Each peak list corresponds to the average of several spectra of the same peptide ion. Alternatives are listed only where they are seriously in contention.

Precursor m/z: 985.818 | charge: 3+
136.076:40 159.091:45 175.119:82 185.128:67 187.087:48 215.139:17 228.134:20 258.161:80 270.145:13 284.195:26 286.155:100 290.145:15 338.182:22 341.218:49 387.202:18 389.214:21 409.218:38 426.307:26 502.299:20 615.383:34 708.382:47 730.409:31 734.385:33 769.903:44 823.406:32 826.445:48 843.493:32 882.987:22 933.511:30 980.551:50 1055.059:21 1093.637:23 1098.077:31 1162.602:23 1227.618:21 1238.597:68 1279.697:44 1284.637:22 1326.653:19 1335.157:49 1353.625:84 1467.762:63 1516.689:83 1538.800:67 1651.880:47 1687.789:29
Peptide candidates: {"VWTDEESN(deam)QTIIAGMGELHLDIIVDR": "probable", "VWTDEESNQ(deam)TIIAGMGELHLDIIVDR": "outside chance"}
Modifications: deamidation on N8 | From protein: Elongation factor G (fusA, P0A6M8) | Protein positions: 447-472 | Protein's organism: Escherichia coli
Identified fragments for the first candidate: 286.155 (b2); 175.119 (y1); 258.161 (a2); 185.128 (internal IA); 1538.800 (y14); 1467.762 (y13); 980.551 (y8); 826.445 (y15++); 1651.880 (y15); 159.091 (imm W); 769.903 (y14++); 1279.697 (y11); 615.383 (y5); 734.385 (y13++); 843.493 (y7); 730.409 (y6); 933.511 (y17++); 1093.637 (y9); 882.987 (y16++); 389.214 (y3); 1055.059 (y19++); 502.299 (y4); 1326.653 (y24-H2O++); 387.202 (b3); 215.139 (internal TI); 290.145 (y2)

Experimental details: The biological source of the sample is Escherichia coli. Fragmentation = HCD.